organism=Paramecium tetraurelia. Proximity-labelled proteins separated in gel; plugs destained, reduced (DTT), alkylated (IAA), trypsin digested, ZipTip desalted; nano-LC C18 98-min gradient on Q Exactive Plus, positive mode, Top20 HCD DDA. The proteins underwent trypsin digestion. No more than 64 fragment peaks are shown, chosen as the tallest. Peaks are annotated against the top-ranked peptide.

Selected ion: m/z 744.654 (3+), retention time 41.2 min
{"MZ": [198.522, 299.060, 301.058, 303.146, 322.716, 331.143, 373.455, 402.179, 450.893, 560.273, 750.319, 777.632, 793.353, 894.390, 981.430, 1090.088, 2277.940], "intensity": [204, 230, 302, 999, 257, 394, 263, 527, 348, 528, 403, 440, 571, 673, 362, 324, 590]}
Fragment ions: 303.146 [a2], 331.143 [b2], 402.179 [b3], 750.319 [b6], 793.353 [y7], 894.390 [y8], 981.430 [y9]
Plausible peptides:
1. [Carbamidomethyl]-C[Carbamidomethyl]IAYNAGC[Carbamidomethyl]VANSTGTAC[Carbamidomethyl]QEK (0.40)
2. something unlisted (0.60)
Neutral mass: 2230.940 Da